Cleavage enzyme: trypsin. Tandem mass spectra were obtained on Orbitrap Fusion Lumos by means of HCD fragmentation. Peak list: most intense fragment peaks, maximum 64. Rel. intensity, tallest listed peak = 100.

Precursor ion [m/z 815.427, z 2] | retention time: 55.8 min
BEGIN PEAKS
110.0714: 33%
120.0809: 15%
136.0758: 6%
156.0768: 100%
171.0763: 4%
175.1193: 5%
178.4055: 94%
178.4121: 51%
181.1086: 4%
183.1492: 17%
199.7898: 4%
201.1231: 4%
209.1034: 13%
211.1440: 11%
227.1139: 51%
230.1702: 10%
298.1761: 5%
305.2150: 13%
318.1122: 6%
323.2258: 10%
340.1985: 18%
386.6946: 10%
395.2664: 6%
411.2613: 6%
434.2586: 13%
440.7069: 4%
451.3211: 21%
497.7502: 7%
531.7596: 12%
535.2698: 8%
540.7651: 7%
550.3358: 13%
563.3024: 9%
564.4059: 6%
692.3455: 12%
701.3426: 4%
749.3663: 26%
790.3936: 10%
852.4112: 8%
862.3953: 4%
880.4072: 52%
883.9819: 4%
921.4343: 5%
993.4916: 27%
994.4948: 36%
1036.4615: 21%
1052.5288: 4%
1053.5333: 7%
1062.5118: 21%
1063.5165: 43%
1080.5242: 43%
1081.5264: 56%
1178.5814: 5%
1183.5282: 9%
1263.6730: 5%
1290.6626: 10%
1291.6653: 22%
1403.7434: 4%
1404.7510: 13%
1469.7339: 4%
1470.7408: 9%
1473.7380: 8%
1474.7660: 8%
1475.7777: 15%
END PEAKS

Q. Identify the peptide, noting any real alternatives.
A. [TMTpro]-EEEGMLSPILAH 0.99

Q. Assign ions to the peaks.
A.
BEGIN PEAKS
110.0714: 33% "imm H"
120.0809: 15% "none"
136.0758: 6% "none"
156.0768: 100% "y1"
171.0763: 4% "none"
175.1193: 5% "none"
178.4055: 94% "none"
178.4121: 51% "none"
181.1086: 4% "none"
183.1492: 17% "int PI-CO"
199.7898: 4% "none"
201.1231: 4% "int LS"
209.1034: 13% "y2-H2O"
211.1440: 11% "int PI"
227.1139: 51% "y2"
230.1702: 10% "none"
298.1761: 5% "int LSP"
305.2150: 13% "intact tag"
318.1122: 6% "int EGM"
323.2258: 10% "none"
340.1985: 18% "y3"
386.6946: 10% "none"
395.2664: 6% "int PILA"
411.2613: 6% "int LSPI"
434.2586: 13% "b1"
440.7069: 4% "none"
451.3211: 21% "none"
497.7502: 7% "none"
531.7596: 12% "none"
535.2698: 8% "none"
540.7651: 7% "none"
550.3358: 13% "y5"
563.3024: 9% "b2"
564.4059: 6% "none"
692.3455: 12% "b3"
701.3426: 4% "none"
749.3663: 26% "b4"
790.3936: 10% "none"
852.4112: 8% "a5"
862.3953: 4% "b5-H2O"
880.4072: 52% "b5"
883.9819: 4% "none"
921.4343: 5% "none"
993.4916: 27% "b6"
994.4948: 36% "none"
1036.4615: 21% "none"
1052.5288: 4% "a7"
1053.5333: 7% "none"
1062.5118: 21% "b7-H2O"
1063.5165: 43% "none"
1080.5242: 43% "b7"
1081.5264: 56% "b7 isotope"
1178.5814: 5% "y11-H2O"
1183.5282: 9% "none"
1263.6730: 5% "none"
1290.6626: 10% "b9"
1291.6653: 22% "none"
1403.7434: 4% "b10"
1404.7510: 13% "none"
1469.7339: 4% "none"
1470.7408: 9% "none"
1473.7380: 8% "none"
1474.7660: 8% "none"
1475.7777: 15% "none"
END PEAKS

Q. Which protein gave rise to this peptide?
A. AP-1 complex subunit mu-1 (AP1M1, Q9BXS5), residues 41 to 52.

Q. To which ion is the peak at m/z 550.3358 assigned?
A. The peak at m/z 550.3358 is the ion y5, which here means the last 5 residues (PILAH), charge 1+.

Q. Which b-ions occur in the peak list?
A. b1, b2, b3, b4, b5, b6, b7, b9 and b10.